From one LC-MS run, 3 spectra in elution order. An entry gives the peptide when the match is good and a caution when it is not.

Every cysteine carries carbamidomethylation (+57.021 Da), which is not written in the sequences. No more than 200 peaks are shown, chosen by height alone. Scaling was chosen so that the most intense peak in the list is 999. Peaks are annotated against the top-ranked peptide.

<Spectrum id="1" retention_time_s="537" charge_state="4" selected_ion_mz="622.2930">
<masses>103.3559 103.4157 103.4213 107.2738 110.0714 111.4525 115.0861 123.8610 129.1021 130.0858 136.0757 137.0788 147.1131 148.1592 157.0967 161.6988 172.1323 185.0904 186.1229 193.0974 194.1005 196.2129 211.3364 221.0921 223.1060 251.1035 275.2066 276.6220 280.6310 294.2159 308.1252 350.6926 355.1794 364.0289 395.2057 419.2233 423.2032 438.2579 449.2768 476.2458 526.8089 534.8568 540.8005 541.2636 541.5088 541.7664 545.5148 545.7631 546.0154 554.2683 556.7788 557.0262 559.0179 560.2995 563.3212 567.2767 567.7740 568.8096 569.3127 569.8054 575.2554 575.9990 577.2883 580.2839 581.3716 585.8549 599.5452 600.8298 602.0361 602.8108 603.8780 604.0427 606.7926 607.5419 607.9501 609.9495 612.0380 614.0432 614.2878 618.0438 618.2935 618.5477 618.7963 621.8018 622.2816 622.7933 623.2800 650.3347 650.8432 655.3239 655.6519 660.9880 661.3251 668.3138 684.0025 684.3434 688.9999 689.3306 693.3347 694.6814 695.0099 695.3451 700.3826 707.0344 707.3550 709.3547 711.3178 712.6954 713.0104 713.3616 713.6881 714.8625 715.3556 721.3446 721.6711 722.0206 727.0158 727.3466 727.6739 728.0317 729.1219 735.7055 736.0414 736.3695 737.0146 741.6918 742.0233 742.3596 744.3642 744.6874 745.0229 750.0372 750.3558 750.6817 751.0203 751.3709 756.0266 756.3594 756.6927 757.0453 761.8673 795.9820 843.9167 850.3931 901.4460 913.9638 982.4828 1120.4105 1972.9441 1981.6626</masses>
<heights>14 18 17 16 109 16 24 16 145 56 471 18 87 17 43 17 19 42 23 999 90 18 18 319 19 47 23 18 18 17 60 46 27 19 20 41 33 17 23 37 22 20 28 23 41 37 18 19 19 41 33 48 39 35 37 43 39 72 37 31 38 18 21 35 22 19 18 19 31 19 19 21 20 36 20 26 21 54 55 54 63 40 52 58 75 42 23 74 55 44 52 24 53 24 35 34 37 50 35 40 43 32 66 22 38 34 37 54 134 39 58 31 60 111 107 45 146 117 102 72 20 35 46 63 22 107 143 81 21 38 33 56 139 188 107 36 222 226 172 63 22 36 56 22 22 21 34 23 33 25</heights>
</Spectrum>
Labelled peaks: 147.1131 is y1, 275.2066 is y2, 449.2768 is y4, 563.3212 is y5, 700.3826 is y6, 350.6926 is y6++, 419.2233 is y7++, 476.2458 is y8++, 568.8096 is y10++, 650.3347 is y11++, 714.8625 is y12++, 843.9167 is y14++, 221.0921 is b2, 308.1252 is b3, 129.1021 is y1-H2O, 130.0858 is y1-NH3, 560.2995 is y10-NH3++, 193.0974 is a2, 251.1035 is int YS, 423.2032 is int SPTH, 750.3558 is int PTHREE, 110.0714 is H immonium, 136.0757 is Y immonium, 137.0788 is Y immonium iso1, 194.1005 is a2 iso1, 569.3127 is y10++ iso1
ID: GYSPTHREEEYGKNHHNSSKK isolated at M+1
Chance of being right: 0.90
Calculated monoisotopic mass: 2484.1530 Da; Order not shown by the fragments: G1-Y2, P4-R7, G12-K13

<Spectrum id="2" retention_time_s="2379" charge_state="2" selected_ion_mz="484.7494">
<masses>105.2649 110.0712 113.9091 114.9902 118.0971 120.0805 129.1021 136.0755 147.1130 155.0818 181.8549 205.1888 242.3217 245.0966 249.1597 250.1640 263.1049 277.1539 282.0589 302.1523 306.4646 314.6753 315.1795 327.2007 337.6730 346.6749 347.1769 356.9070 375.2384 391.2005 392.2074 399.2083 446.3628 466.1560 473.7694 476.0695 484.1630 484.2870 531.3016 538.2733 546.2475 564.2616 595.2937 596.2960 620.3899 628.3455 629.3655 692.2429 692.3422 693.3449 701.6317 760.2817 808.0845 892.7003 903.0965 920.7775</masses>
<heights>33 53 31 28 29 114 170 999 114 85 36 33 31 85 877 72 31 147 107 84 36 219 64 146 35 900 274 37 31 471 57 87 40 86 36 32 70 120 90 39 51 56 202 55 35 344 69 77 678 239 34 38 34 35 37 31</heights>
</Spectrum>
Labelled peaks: 147.1130 is y1, 391.2005 is y3, 538.2733 is y4, 595.2937 is y5, 692.3422 is y6, 346.6749 is y6++, 277.1539 is b2, 129.1021 is y1-H2O, 327.2007 is y3-CH4SO, 628.3455 is y6-CH4SO, 314.6753 is y6-CH4SO++, 249.1597 is a2, 155.0818 is int PG, 245.0966 is int PM[Oxidation], 302.1523 is int PGF, 120.0805 is F immonium, 136.0755 is Y immonium, 250.1640 is a2 iso1, 315.1795 is y6-CH4SO++ iso1, 347.1769 is y6++ iso1, 392.2074 is y3 iso1, 596.2960 is y5 iso1, 693.3449 is y6 iso1
ID: YLPGFPM[Oxidation]K
Chance of being right: 0.99
Calculated monoisotopic mass: 967.4837 Da; Error: +0.5 ppm; Order not shown by the fragments: Y1-L2, P6-M7

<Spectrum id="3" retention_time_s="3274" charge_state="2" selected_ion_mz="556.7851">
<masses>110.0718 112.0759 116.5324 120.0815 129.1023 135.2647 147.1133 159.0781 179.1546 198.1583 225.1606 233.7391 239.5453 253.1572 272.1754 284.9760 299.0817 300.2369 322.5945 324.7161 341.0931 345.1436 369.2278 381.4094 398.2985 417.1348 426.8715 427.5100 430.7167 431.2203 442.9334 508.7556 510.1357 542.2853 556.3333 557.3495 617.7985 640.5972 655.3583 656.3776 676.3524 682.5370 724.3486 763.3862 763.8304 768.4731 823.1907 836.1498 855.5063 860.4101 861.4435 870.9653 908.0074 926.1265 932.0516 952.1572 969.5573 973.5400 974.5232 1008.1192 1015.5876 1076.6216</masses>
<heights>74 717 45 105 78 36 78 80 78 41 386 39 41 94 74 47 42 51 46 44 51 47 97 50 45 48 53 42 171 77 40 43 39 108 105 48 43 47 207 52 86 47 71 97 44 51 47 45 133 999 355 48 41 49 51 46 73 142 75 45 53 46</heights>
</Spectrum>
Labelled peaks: 272.1754 is y2, 369.2278 is y3, 860.4101 is y7, 253.1572 is b2, 112.0759 is a1, 225.1606 is a2, 120.0815 is F immonium
ID: [Acetyl]-PLPSFCPPR
Chance of being right: 0.75

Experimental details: Taxonomy: Homo sapiens. The digest was prepared with trypsin. Peptide fragmentation: HCD.